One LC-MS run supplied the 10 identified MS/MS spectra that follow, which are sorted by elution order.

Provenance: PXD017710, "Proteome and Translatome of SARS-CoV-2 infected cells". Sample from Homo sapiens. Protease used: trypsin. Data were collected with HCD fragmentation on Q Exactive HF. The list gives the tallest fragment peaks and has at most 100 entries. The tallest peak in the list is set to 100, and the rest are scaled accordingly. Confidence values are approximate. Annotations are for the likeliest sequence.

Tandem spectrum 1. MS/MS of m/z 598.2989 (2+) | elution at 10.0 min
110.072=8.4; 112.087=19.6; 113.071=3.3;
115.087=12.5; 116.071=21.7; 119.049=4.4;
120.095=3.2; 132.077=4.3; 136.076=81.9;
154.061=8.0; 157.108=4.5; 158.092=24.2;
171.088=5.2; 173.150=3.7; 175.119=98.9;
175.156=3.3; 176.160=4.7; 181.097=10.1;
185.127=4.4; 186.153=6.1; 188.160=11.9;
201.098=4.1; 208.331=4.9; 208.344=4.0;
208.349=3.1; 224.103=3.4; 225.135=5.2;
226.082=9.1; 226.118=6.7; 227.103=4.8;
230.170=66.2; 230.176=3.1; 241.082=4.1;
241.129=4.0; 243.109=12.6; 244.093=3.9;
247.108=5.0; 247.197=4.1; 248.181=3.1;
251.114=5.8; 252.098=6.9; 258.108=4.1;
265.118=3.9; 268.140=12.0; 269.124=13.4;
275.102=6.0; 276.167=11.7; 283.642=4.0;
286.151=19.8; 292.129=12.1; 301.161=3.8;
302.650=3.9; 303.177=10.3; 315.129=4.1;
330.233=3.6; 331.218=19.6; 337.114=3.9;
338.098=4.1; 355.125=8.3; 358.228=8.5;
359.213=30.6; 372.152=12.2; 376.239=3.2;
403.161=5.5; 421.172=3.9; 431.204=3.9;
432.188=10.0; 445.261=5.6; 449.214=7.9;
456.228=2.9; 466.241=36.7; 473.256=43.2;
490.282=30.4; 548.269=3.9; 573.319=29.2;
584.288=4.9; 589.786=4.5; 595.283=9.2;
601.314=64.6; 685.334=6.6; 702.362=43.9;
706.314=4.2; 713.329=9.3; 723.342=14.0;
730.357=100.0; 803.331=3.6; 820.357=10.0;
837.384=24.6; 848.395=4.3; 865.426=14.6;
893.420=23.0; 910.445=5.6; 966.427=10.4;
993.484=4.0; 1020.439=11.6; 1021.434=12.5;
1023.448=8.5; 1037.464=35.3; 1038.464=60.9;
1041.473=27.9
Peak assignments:
| m/z | ion |
|---|---|
| 112.087 | R-17 immonium |
| 136.076 | Y immonium |
| 157.108 | y1-18 |
| 158.092 | y1-17 |
| 175.119 | y1 |
| 230.170 | tag ion |
| 243.109 | int(NQ) |
| 258.108 | int(QE) |
| 286.151 | y2-17 |
| 292.129 | int(YQ) |
| 303.177 | y2 |
| 331.218 | a1 |
| 359.213 | b1 |
| 372.152 | int(NQE) |
| 403.161 | int(QEY-18) |
| 421.172 | int(QEY) |
| 445.261 | a2 |
| 449.214 | y3-17 |
| 456.228 | b2-17 |
| 466.241 | y3 |
| 473.256 | b2 |
| 573.319 | a3 |
| 584.288 | b3-17 |
| 589.786 | parent-17^2 |
| 595.283 | y4 |
| 601.314 | b3 |
| 702.362 | a4 |
| 706.314 | y5-17 |
| 713.329 | b4-17 |
| 723.342 | y5 |
| 730.357 | b4 |
| 820.357 | y6-17 |
| 837.384 | y6 |
| 865.426 | a5 |
| 893.420 | b5 |
Peptide matches:
#1 (tmt)-Q(deam)NQEYQR [very high]
Explained intensity: 62%
Protein's organism: Homo sapiens

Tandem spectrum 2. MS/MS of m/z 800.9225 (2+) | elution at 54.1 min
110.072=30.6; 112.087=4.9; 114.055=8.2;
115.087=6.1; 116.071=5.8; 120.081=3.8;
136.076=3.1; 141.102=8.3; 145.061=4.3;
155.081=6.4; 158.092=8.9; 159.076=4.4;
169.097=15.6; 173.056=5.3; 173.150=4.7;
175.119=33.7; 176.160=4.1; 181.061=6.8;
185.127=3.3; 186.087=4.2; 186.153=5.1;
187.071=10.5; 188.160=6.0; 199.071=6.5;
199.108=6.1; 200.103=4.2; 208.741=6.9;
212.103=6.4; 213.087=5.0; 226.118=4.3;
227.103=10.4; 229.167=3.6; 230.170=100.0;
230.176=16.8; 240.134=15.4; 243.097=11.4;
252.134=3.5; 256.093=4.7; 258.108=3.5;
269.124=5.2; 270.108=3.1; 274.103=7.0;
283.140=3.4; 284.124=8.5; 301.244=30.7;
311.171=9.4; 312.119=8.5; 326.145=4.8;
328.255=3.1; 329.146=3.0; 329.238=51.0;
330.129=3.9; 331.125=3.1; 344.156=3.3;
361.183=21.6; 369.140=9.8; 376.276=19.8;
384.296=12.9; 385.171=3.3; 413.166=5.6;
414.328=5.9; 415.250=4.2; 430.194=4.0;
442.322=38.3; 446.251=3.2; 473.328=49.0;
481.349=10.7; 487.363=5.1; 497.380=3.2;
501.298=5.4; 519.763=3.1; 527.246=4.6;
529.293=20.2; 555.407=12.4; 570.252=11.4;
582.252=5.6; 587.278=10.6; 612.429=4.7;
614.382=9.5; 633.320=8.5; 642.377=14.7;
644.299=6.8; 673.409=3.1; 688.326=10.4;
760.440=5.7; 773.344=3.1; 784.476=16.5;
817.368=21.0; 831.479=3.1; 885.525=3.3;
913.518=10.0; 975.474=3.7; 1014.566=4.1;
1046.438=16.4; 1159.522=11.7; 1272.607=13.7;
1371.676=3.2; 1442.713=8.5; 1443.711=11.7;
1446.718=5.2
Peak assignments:
| m/z | ion |
|---|---|
| 112.087 | R-17 immonium |
| 158.092 | y1-17 |
| 175.119 | y1 |
| 230.170 | tag ion |
| 284.124 | int(PEG) |
| 301.244 | a1 |
| 329.238 | b1 |
| 344.156 | y3-17 |
| 361.183 | y3 |
| 385.171 | int(TPEG) |
| 413.166 | int(PEGQ(deam)) |
| 414.328 | a2 |
| 442.322 | b2 |
| 555.407 | b3 |
| 570.252 | y5-17 |
| 587.278 | y5 |
| 612.429 | b4 |
| 688.326 | y6 |
| 784.476 | b6 |
| 817.368 | y7 |
| 885.525 | a7 |
| 913.518 | b7 |
| 1014.566 | b8 |
| 1046.438 | y10 |
| 1159.522 | y11 |
| 1272.607 | y12 |
Peptide matches:
#1 (tmt)-VLIGGDETPEGQ(deam)R [very high]
Explained intensity: 45%
Protein's organism: Homo sapiens

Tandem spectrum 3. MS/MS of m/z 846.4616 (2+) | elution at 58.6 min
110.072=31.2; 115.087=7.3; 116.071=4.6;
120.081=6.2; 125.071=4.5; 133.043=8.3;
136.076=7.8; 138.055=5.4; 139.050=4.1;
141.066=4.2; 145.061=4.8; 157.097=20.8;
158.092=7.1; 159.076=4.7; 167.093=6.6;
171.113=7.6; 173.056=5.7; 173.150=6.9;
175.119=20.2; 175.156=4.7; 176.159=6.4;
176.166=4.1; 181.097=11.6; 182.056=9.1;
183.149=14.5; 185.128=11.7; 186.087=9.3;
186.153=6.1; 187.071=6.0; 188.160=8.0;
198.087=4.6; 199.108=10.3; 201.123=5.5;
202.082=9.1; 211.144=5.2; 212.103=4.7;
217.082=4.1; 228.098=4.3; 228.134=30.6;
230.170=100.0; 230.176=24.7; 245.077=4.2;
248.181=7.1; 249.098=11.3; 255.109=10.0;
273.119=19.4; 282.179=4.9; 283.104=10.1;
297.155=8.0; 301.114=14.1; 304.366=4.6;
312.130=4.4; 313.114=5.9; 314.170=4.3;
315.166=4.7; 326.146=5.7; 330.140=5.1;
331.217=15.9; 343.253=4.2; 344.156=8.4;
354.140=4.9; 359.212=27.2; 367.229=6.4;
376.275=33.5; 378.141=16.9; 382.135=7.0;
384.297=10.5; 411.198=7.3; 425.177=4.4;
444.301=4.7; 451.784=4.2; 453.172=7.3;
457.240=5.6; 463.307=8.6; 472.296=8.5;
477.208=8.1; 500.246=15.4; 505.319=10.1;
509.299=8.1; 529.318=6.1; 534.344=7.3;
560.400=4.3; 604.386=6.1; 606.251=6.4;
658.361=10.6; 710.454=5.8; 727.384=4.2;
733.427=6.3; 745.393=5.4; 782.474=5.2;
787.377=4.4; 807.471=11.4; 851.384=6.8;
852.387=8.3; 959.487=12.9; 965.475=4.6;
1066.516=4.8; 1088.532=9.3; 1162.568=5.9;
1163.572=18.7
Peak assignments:
| m/z | ion |
|---|---|
| 230.170 | tag ion |
| 331.217 | a1 |
| 359.212 | b1 |
| 376.275 | y1 |
| 444.301 | a2 |
| 472.296 | b2 |
| 505.319 | y2 |
| 529.318 | b3 |
| 604.386 | y3 |
| 658.361 | b4 |
| 727.384 | b5-18 |
| 733.427 | y4 |
| 745.393 | b5 |
| 959.487 | b7 |
| 1088.532 | b8 |
Peptide matches:
#1 (tmt)-EIGQ(deam)SVDEVEK(tmt) [very high]
Explained intensity: 27%
Protein's organism: Homo sapiens

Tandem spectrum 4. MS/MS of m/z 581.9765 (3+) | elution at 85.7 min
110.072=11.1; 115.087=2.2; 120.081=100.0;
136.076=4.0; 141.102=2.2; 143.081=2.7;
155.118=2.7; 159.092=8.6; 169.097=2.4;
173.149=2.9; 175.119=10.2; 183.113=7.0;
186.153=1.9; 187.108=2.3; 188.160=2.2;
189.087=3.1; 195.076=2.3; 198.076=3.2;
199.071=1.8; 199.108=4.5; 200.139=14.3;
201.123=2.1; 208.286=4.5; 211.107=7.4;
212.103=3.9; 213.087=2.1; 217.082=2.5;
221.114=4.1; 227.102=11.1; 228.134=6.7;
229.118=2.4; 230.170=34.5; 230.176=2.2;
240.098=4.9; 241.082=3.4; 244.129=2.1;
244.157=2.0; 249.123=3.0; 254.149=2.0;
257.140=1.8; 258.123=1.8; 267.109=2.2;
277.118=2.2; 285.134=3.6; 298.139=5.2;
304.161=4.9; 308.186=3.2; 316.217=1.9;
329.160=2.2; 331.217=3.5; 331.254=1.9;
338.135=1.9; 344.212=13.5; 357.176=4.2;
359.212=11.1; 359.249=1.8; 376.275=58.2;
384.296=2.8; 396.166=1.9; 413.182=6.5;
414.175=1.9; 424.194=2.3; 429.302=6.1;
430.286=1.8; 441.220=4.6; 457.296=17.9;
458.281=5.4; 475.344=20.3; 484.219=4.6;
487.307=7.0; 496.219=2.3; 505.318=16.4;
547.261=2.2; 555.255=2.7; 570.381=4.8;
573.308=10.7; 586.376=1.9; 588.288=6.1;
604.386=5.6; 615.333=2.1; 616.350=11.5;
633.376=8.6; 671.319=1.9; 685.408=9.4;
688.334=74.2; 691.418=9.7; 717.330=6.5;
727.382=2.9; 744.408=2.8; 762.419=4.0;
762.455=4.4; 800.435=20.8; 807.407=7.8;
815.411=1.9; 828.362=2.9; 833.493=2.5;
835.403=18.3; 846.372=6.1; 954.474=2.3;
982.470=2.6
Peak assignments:
| m/z | ion |
|---|---|
| 159.092 | W immonium |
| 200.139 | a2 |
| 211.107 | b2-17 |
| 228.134 | b2 |
| 230.170 | tag ion |
| 357.176 | b3 |
| 359.249 | y1-17 |
| 376.275 | y1 |
| 475.344 | y2 |
| 586.376 | y3-18 |
| 604.386 | y3 |
| 691.418 | y4 |
| 762.455 | y5 |
| 833.493 | y6 |
| 982.470 | b9 |
Peptide matches:
#1 NLEPEWAAAASEVK(tmt) [very high]
Explained intensity: 24%
Protein's organism: Homo sapiens

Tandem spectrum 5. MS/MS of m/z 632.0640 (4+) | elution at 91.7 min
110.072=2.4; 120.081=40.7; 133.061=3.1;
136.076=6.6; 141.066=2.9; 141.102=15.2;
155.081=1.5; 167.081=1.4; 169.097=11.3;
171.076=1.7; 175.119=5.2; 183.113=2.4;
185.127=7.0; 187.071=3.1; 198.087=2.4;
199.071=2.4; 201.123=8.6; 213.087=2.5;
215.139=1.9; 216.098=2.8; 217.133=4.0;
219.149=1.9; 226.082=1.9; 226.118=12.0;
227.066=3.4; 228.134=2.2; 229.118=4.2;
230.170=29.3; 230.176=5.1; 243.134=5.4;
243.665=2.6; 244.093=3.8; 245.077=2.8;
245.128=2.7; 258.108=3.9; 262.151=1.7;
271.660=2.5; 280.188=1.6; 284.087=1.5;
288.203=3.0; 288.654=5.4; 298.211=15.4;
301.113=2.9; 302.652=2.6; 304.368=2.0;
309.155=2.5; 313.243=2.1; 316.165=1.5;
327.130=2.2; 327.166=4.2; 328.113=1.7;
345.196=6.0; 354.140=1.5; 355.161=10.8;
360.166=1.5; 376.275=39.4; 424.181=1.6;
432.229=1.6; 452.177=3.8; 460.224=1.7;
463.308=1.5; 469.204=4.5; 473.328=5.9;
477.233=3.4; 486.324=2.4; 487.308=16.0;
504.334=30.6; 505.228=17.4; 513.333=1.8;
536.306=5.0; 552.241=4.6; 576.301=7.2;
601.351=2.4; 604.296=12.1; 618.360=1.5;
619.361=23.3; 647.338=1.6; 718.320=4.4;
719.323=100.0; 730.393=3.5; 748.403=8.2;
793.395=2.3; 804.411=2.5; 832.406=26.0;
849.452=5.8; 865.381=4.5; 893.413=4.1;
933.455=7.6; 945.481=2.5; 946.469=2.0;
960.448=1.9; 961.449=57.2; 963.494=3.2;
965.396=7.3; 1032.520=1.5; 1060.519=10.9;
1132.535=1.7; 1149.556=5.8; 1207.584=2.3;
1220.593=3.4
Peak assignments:
| m/z | ion |
|---|---|
| 120.081 | F immonium |
| 141.102 | int(PA-28) |
| 169.097 | int(PA) |
| 187.071 | int(GE) |
| 198.087 | int(NT-18) |
| 201.123 | int(DI-28) |
| 215.139 | int(IE-28) |
| 216.098 | int(NT) |
| 217.133 | int(FP-28) |
| 226.082 | int(EN-18) |
| 226.118 | int(PAG) |
| 227.066 | int(ED-18) |
| 229.118 | int(DI) |
| 230.170 | tag ion |
| 243.134 | int(IE) |
| 244.093 | int(EN) |
| 245.077 | int(ED) |
| 245.128 | int(FP) |
| 258.108 | int(AGE) |
| 301.113 | int(GEN) |
| 316.165 | int(FPA) |
| 345.196 | b1 |
| 355.161 | int(PAGE) |
| 376.275 | y1 |
| 469.204 | int(PAGEN) |
| 477.233 | a2 |
| 486.324 | y2-18 |
| 487.308 | y2-17 |
| 504.334 | y2 |
| 505.228 | b2 |
| 576.301 | a3 |
| 601.351 | y3-18 |
| 604.296 | b3 |
| 619.361 | y3 |
| 719.323 | b4 |
| 730.393 | y4-18 |
| 748.403 | y4 |
| 804.411 | a5 |
| 832.406 | b5 |
| 849.452 | y5 |
| 933.455 | a6 |
| 945.481 | y6-18 |
| 946.469 | y6-17 |
| 961.449 | b6 |
| 963.494 | y6 |
| 1032.520 | a7 |
| 1060.519 | b7 |
| 1132.535 | y8-17 |
| 1149.556 | y8 |
| 1207.584 | b8 |
| 1220.593 | y9 |
Peptide matches:
#1 (tmt)-DC(cam)VDIEVFPAGENTEDQK(tmt) as its M+1 isotope [very high]
Explained intensity: 79%
Protein's organism: Homo sapiens

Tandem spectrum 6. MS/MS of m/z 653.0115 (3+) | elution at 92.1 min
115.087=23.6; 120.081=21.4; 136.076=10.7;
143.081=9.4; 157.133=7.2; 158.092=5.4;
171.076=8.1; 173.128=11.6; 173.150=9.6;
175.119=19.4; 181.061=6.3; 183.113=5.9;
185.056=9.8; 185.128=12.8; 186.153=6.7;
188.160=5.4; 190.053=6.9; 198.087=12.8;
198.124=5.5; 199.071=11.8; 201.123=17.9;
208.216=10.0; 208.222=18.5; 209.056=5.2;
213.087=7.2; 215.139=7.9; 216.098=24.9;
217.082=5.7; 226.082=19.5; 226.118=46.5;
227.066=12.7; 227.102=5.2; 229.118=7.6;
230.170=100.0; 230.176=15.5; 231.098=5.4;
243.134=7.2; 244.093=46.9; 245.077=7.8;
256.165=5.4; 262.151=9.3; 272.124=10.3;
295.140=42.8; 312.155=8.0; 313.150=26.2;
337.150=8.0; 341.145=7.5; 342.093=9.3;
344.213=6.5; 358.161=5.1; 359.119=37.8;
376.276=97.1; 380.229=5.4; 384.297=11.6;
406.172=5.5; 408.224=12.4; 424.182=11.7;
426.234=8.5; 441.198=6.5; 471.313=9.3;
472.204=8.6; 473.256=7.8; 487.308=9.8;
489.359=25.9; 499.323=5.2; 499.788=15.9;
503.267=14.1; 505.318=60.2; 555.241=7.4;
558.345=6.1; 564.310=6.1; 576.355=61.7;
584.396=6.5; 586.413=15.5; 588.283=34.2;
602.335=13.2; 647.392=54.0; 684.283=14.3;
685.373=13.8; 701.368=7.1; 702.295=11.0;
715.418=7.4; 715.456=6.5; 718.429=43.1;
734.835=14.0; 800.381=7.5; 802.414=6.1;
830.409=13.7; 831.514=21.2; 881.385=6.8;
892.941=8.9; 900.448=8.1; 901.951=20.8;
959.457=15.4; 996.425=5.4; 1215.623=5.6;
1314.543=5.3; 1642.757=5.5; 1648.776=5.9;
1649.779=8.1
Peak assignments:
| m/z | ion |
|---|---|
| 230.170 | tag ion |
| 344.213 | b1 |
| 376.276 | y1 |
| 473.256 | b2 |
| 489.359 | y2 |
| 499.788 | y7^2 |
| 564.310 | y8^2 |
| 588.283 | b3 |
| 685.373 | y10^2 |
| 701.368 | b4 |
| 802.414 | a5 |
| 830.409 | b5 |
| 959.457 | b6 |
Peptide matches:
#1 (tmt)-NEDLEEIASTDLK(tmt) with a sodium ion in place of a proton (+21.982 Da) (unlocalised) [high]
Protein's organism: Homo sapiens

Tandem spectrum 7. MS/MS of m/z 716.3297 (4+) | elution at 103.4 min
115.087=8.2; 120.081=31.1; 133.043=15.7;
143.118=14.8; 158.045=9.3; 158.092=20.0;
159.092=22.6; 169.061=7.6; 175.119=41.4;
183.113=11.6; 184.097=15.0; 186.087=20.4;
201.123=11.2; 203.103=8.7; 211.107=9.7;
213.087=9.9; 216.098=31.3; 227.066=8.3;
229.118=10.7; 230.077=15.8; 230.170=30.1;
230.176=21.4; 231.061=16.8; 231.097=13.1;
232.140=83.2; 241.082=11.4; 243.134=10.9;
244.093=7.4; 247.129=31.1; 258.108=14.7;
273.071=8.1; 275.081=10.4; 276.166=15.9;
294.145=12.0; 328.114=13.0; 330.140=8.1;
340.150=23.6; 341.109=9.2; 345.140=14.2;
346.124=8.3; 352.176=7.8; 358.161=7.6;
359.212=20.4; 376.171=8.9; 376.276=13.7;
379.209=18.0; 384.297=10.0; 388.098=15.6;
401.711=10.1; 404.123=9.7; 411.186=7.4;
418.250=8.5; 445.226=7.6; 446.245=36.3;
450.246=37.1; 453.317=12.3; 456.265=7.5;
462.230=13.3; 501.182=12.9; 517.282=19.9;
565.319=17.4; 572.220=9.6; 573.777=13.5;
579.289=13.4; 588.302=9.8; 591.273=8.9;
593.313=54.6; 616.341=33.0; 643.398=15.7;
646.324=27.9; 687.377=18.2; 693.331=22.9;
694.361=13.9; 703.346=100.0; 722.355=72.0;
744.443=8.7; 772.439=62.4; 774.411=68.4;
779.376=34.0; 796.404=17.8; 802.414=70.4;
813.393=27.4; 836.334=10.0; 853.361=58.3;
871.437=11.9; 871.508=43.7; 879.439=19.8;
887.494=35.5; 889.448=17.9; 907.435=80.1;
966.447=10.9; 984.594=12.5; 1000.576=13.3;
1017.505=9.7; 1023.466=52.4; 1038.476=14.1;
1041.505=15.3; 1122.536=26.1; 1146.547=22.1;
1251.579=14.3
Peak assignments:
| m/z | ion |
|---|---|
| 120.081 | F immonium |
| 133.043 | C(cam) immonium |
| 158.092 | y1-17 |
| 175.119 | y1 |
| 230.170 | tag ion |
| 258.108 | int(EAG) |
| 328.114 | int(TED-18) |
| 346.124 | int(TED) |
| 359.212 | b1 |
| 379.209 | y3 |
| 404.123 | int(C(cam)NE) |
| 418.250 | a2 |
| 446.245 | b2 |
| 450.246 | y4 |
| 565.319 | a3 |
| 579.289 | y5 |
| 593.313 | b3 |
| 693.331 | y6 |
| 694.361 | a4 |
| 722.355 | b4 |
| 779.376 | b5 |
| 836.334 | y7-17 |
| 853.361 | y7 |
| 879.439 | a6 |
| 907.435 | b6 |
| 966.447 | y8 |
| 1023.466 | y9 |
| 1038.476 | b7 |
| 1122.536 | y10 |
| 1251.579 | y11 |
Peptide matches:
#1 (tmt)-ESFEGQMTEDNIEVGIC(cam)NEAGFR as its M+1 isotope [very high]
Explained intensity: 38%
Protein's organism: Homo sapiens

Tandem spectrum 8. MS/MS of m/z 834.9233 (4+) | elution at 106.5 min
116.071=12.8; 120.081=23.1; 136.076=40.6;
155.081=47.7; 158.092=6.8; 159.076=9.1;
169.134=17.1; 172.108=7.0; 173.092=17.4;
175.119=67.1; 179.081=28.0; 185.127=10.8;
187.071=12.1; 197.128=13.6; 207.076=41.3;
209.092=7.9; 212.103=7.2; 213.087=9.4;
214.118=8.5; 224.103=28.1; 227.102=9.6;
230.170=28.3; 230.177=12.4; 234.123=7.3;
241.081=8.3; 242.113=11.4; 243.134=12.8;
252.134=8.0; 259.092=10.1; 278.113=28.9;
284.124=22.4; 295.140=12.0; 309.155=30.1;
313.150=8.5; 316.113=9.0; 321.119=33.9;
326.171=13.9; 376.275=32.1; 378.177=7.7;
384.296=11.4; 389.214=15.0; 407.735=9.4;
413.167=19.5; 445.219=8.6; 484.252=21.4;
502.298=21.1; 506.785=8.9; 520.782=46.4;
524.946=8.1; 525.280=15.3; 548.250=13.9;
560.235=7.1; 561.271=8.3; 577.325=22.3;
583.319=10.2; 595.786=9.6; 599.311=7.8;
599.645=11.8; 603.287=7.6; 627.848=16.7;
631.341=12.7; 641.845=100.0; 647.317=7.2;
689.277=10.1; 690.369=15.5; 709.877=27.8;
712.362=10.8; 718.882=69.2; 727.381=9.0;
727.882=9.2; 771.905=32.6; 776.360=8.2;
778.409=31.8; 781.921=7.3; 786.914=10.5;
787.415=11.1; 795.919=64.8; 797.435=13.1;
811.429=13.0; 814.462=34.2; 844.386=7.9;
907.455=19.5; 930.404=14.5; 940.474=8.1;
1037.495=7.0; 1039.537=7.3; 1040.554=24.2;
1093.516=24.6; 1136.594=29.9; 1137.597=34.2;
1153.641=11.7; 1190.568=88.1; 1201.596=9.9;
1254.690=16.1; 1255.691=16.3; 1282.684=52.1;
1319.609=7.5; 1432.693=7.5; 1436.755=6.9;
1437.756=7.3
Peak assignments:
| m/z | ion |
|---|---|
| 120.081 | F immonium |
| 155.081 | int(PG) |
| 158.092 | y1-17 |
| 159.076 | int(SA) |
| 175.119 | y1 |
| 185.127 | int(AL) |
| 187.071 | int(GE) |
| 209.092 | int(EP-18) |
| 212.103 | int(GPG) |
| 224.103 | int(PGS-18) |
| 227.102 | int(EP) |
| 230.170 | tag ion |
| 241.081 | int(EE-18) |
| 242.113 | int(PGS) |
| 243.134 | int(EL) |
| 252.134 | int(PGP) |
| 259.092 | int(EE) |
| 284.124 | int(EPG) |
| 309.155 | int(PGPG) |
| 313.150 | int(PGSA) |
| 316.113 | int(GEE) |
| 389.214 | y3 |
| 407.735 | b5^2 |
| 413.167 | int(EPGE) |
| 502.298 | y4 |
| 520.782 | b7^2 |
| 560.235 | int(PGEEF) |
| 577.325 | b8^2 |
| 595.786 | y10^2 |
| 631.341 | y5 |
| 641.845 | b9^2 |
| 689.277 | int(PGEEFE) |
| 690.369 | b10^2 |
| 709.877 | b11-18^2 |
| 718.882 | b11^2 |
| 778.409 | y6 |
| 786.914 | b13-18^2 |
| 787.415 | b13-18^2 iso1 |
| 795.919 | b13^2 |
| 797.435 | b5-17 |
| 814.462 | b5 |
| 907.455 | y7 |
| 1040.554 | b7 |
| 1093.516 | y9 |
| 1153.641 | b8 |
| 1190.568 | y10 |
| 1254.690 | a9 |
| 1255.691 | a9 iso1 |
| 1282.684 | b9 |
| 1319.609 | y11 |
| 1432.693 | y12 |
| 1436.755 | b11 |
| 1437.756 | b11 iso1 |
Peptide matches:
#1 (tmt)-GRELEPELEPGPGPGSALEPGEEFEIVDR as its M+2 isotope [very high]
Explained intensity: 63%
Protein's organism: Homo sapiens

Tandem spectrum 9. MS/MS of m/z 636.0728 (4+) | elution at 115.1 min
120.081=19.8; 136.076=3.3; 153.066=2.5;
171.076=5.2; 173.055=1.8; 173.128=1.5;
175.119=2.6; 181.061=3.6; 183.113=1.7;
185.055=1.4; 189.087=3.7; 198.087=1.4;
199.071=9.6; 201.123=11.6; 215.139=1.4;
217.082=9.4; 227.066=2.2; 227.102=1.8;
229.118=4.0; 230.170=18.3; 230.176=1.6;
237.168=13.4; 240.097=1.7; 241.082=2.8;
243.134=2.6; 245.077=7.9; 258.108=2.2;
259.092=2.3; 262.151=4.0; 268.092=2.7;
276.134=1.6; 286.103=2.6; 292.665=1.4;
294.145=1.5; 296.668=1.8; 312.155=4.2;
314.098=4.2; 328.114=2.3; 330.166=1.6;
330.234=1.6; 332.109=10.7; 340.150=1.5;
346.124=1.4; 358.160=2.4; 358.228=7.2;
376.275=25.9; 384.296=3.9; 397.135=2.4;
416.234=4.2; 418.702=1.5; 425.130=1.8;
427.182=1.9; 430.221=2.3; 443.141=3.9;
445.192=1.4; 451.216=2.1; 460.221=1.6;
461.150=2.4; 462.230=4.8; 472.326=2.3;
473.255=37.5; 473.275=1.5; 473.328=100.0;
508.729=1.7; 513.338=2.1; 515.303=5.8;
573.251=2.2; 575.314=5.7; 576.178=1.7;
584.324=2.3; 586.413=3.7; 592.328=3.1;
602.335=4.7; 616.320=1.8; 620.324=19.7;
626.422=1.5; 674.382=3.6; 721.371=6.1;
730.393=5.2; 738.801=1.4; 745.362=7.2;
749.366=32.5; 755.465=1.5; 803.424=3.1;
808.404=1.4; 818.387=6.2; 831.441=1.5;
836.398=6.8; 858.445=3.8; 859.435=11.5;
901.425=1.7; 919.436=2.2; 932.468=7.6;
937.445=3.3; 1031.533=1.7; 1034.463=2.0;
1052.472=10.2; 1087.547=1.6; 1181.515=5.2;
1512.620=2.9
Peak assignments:
| m/z | ion |
|---|---|
| 120.081 | F immonium |
| 171.076 | int(ST-18) |
| 173.128 | int(SL-28) |
| 183.113 | int(SL-18) |
| 189.087 | int(ST) |
| 199.071 | int(ES-18) |
| 201.123 | int(SL) |
| 215.139 | int(IE-28) |
| 217.082 | int(ES) |
| 227.066 | int(DE-18) |
| 229.118 | int(DI) |
| 230.170 | tag ion |
| 237.168 | y2^2 |
| 243.134 | int(IE) |
| 245.077 | int(DE) |
| 312.155 | int(IES-18) |
| 314.098 | int(DES-18) |
| 328.114 | int(TDE-18) |
| 330.166 | int(IES) |
| 330.234 | a1 |
| 332.109 | int(DES) |
| 340.150 | int(EDI-18) |
| 346.124 | int(TDE) |
| 358.160 | int(EDI) |
| 358.228 | b1 |
| 376.275 | y1 |
| 445.192 | int(SEDI) |
| 461.150 | int(DESE) |
| 473.255 | b2 |
| 473.328 | y2 |
| 586.413 | y3 |
| 592.328 | a3 |
| 620.324 | b3 |
| 721.371 | a4 |
| 749.366 | b4 |
| 808.404 | a5 |
| 818.387 | b5-18 |
| 836.398 | b5 |
| 919.436 | b6-18 |
| 937.445 | b6 |
| 1034.463 | b7-18 |
| 1052.472 | b7 |
| 1181.515 | b8 |
| 1512.620 | b11 |
Peptide matches:
#1 (tmt)-QDFESTDESEDIESLIPK(tmt) as its M+1 isotope [very high]
Explained intensity: 73%
Protein's organism: Homo sapiens

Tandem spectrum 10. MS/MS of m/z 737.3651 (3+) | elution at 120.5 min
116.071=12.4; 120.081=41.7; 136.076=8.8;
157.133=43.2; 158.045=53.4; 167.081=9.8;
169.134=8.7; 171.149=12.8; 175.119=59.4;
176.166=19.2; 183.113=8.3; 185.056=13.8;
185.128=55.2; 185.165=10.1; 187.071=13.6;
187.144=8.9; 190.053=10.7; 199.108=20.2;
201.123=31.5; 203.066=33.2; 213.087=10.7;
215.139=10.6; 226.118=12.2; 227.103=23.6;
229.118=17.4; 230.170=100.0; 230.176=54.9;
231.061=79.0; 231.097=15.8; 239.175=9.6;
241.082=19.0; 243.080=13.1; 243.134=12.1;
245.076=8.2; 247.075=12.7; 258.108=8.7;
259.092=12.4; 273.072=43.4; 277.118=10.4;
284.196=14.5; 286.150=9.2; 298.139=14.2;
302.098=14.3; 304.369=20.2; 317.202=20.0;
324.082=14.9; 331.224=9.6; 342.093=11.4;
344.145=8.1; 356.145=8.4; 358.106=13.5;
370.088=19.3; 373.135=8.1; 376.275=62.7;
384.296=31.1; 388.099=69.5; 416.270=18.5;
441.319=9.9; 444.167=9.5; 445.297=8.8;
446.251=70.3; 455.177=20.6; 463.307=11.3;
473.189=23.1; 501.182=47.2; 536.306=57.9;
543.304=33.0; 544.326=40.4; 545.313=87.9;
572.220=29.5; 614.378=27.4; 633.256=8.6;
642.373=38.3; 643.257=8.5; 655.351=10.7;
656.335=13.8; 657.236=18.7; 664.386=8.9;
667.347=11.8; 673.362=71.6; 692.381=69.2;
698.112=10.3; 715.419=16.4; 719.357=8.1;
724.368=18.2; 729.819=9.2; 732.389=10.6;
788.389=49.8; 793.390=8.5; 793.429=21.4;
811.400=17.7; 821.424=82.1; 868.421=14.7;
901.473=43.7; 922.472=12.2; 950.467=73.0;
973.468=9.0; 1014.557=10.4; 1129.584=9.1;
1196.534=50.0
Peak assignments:
| m/z | ion |
|---|---|
| 120.081 | F immonium |
| 175.119 | y1 |
| 230.170 | tag ion |
| 258.108 | int(Q(deam)GA) |
| 286.150 | y2-17 |
| 302.098 | int(DQ(deam)G) |
| 317.202 | b1 |
| 373.135 | int(DQ(deam)GA) |
| 416.270 | b2 |
| 545.313 | b3 |
| 656.335 | y6-17 |
| 664.386 | a4 |
| 673.362 | y6 |
| 692.381 | b4 |
| 788.389 | y7 |
| 793.429 | a5 |
| 821.424 | b5 |
| 901.473 | y8 |
| 922.472 | a6 |
| 950.467 | b6 |
| 1014.557 | y9 |
| 1129.584 | y10 |
| 1196.534 | b8 |
Peptide matches:
#1 (tmt)-SVEFEEMDILDQ(deam)GALQR [very high]
Explained intensity: 35%
Protein's organism: Homo sapiens